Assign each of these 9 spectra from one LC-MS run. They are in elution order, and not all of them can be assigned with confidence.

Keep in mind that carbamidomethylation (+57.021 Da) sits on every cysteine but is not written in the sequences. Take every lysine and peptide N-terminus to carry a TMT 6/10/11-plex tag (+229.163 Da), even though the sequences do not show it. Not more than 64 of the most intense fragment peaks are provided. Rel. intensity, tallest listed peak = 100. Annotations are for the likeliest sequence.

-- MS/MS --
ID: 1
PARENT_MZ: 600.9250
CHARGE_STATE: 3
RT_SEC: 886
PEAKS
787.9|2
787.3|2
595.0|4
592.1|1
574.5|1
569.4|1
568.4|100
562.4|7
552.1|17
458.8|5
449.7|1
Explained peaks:
787.3  y6-H2O
458.8  y7-H2O++
568.4  precursor-H3PO4+++
595.0  precursor-H2O+++
What it could be:
1. GNS(+79.97)PSDESEERER (confidence 30%)
2. GNSPSDES(+79.97)EERER (confidence 25%)
3. GNSPS(+79.97)DESEERER (confidence 5%)

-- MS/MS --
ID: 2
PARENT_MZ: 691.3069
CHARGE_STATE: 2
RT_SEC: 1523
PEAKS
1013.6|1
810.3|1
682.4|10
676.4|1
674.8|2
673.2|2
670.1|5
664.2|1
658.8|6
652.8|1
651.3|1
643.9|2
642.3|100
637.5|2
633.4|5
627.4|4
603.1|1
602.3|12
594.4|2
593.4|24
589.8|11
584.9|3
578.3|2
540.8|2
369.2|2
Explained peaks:
642.3  precursor-H3PO4++
682.4  precursor-H2O++
What it could be:
1. LRSSAS(+79.97)ES(+79.97)R (confidence 20%)
2. LRS(+79.97)SASES(+79.97)R (confidence 10%)
3. LRS(+79.97)SAS(+79.97)ESR (confidence 10%)
4. LRSS(+79.97)ASES(+79.97)R (confidence 10%)

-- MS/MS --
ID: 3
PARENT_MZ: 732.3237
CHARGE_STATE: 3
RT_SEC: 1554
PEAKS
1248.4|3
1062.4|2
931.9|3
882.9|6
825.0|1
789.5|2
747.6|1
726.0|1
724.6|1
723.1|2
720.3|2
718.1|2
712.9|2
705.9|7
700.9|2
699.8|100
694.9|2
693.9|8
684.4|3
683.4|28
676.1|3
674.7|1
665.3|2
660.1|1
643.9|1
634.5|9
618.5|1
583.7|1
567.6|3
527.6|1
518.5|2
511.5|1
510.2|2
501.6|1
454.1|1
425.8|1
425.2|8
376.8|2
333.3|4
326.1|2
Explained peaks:
333.3  y3
1248.4  y12
931.9  b14++
634.5  b3-NH3
425.2  b5-H3PO4++
676.1  b10-H3PO4++
882.9  b14-H3PO4++
699.8  precursor-H3PO4+++
What it could be:
1. QHRES(+79.97)GEGEEEVADSAR (confidence 99%)

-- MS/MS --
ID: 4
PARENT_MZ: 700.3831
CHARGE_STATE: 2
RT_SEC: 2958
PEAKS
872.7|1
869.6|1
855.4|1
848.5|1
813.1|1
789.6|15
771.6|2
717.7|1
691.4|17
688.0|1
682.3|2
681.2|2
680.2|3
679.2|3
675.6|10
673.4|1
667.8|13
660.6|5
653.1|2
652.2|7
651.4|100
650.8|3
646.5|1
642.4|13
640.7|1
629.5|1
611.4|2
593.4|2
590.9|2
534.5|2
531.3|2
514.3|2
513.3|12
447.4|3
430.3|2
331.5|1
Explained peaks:
447.4  y2
534.5  y3
789.6  y6
675.6  y5-NH3
771.6  y6-H2O
872.7  y7-H3PO4
513.3  b3-H3PO4
593.4  b3-H2O
855.4  b7-H3PO4
651.4  precursor-H3PO4++
691.4  precursor-H2O++
514.3  b3-H3PO4 13C
What it could be:
1. TVT(+79.97)PASSAK (confidence 85%)
2. TVTPAS(+79.97)SAK (confidence 10%)

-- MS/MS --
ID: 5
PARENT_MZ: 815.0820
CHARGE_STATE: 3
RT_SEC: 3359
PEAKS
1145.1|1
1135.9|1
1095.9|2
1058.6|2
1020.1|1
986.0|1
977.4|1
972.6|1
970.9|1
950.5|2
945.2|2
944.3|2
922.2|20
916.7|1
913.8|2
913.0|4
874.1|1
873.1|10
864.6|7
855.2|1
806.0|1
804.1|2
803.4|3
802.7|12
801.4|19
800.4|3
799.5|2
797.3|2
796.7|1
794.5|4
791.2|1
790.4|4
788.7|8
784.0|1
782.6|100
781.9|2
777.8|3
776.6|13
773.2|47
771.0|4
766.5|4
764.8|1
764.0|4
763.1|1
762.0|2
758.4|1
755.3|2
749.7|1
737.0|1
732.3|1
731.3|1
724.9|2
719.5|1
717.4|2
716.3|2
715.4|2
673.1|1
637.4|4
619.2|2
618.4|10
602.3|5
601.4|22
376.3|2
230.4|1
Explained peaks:
376.3  y1
601.4  y4
637.4  y8++
773.2  y11++
618.4  b4
764.0  y11-H2O++
801.4  b6-H3PO4
873.1  b13-H3PO4++
913.0  b13-H2O++
922.2  b13++ or y14-H3PO4++
782.6  precursor-H3PO4+++
602.3  y4 13C
619.2  b4 13C
What it could be:
1. ATTDNS(+79.97)PSSKAEDGPAK (confidence 95%)

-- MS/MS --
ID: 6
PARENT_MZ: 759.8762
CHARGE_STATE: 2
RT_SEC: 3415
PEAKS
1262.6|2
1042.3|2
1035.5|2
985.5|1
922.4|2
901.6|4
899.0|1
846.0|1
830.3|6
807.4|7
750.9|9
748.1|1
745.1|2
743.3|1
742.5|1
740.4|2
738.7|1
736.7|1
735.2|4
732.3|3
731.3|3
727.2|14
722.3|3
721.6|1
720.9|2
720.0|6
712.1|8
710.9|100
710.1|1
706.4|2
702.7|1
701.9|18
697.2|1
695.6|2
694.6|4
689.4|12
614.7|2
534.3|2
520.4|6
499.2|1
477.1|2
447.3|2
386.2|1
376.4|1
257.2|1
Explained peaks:
447.3  y2
534.3  y3
807.4  y6
1035.5  y8
386.2  b2-H3PO4
710.9  precursor-H3PO4++
750.9  precursor-H2O++
What it could be:
1. S(+79.97)SLDGSESAK (confidence 55%)
2. SS(+79.97)LDGSESAK (confidence 45%)

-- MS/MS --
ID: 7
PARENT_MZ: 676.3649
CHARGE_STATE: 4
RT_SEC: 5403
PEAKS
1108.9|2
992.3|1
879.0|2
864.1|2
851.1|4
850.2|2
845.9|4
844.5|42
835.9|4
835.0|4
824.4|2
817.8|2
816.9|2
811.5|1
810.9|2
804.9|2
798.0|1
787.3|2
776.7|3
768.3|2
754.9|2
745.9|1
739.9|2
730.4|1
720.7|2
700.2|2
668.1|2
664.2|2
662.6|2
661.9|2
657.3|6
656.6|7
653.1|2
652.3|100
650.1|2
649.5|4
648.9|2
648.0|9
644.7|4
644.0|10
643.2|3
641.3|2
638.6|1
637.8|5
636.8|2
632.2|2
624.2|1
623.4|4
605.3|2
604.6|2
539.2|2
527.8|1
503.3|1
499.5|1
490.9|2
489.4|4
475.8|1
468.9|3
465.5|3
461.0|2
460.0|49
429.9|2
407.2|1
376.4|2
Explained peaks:
376.4  y1
489.4  y2
776.7  y5
460.0  b4-H3PO4++
652.3  precursor-H3PO4++++
What it could be:
1. DKFS(+79.97)PTQDRPESSTVLK (confidence 30%)
2. DKFSPTQDRPES(+79.97)STVLK (confidence 30%)
3. DKFSPTQDRPESS(+79.97)TVLK (confidence 15%)
4. DKFSPTQDRPESST(+79.97)VLK (confidence 10%)

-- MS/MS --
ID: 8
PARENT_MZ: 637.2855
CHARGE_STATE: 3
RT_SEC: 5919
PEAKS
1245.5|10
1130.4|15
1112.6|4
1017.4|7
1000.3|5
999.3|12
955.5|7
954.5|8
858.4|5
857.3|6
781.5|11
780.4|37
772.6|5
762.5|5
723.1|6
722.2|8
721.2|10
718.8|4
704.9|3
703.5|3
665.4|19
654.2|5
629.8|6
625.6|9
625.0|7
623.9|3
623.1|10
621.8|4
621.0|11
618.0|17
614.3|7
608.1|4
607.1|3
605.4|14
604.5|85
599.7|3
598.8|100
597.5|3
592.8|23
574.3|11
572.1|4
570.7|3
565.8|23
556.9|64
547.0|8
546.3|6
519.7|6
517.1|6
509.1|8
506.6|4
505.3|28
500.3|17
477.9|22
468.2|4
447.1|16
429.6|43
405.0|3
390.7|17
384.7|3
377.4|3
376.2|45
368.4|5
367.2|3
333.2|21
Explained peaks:
376.2  y1
505.3  y2
665.4  y3
333.2  y3++
780.4  y4
390.7  y4++
447.1  y5++
546.3  y7++
629.8  y8++
468.2  b2
1017.4  b7
1130.4  b8
565.8  b8++
1245.5  b9
623.1  b9++
621.0  y8-H2O++
721.2  b5-H3PO4
999.3  b7-H2O
500.3  b7-H2O++
556.9  b8-H2O++
574.3  b9-H3PO4++
614.3  b9-H2O++
654.2  b10-H3PO4++
718.8  b11-H3PO4++
604.5  precursor-H3PO4+++
377.4  y1 13C
781.5  y4 13C
1000.3  b7-H2O 13C
What it could be:
1. S(+79.97)APSS(+79.97)PTLDCEK (confidence 50%)
2. SAPS(+79.97)S(+79.97)PTLDCEK (confidence 45%)

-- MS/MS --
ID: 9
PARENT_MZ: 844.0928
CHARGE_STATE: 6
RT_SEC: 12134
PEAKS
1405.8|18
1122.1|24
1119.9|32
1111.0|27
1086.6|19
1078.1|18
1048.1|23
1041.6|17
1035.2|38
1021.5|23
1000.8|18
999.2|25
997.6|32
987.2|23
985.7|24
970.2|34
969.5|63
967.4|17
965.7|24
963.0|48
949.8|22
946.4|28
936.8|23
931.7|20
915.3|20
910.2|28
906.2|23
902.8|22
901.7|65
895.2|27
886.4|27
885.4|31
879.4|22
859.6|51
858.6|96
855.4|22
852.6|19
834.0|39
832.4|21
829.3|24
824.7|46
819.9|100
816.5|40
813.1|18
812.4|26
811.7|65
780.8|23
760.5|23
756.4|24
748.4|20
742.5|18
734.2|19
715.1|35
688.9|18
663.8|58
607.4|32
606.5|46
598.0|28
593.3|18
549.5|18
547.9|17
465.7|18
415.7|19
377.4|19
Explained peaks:
663.8  y4
760.5  y5
756.4  b5
885.4  b6
742.5  y5-H2O
965.7  b7-NH3
What it could be:
1. TQEPAEPQKDELLGFTDQSFS(+79.97)PEDAESLSVLSVVSPDTAK (confidence 30%)
2. TQEPAEPQKDELLGFTDQSFSPEDAESLSVLSVVS(+79.97)PDTAK (confidence 20%)
3. TQEPAEPQKDELLGFTDQSFSPEDAESLSVLS(+79.97)VVSPDTAK (confidence 10%)
4. TQEPAEPQKDELLGFTDQSFSPEDAESLS(+79.97)VLSVVSPDTAK (confidence 5%)

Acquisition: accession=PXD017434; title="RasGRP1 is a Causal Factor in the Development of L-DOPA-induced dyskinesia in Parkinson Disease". The specimen is from Mus musculus. Experimental condition: material: striatum; treatment: L-DOPA; extract: phosphopeptide enrichment (Fe-NTA). Protein cleavage by trypsin. Note that the data were acquired on Orbitrap Fusion with CID fragmentation. Fragment tolerance: 0.5 m/z.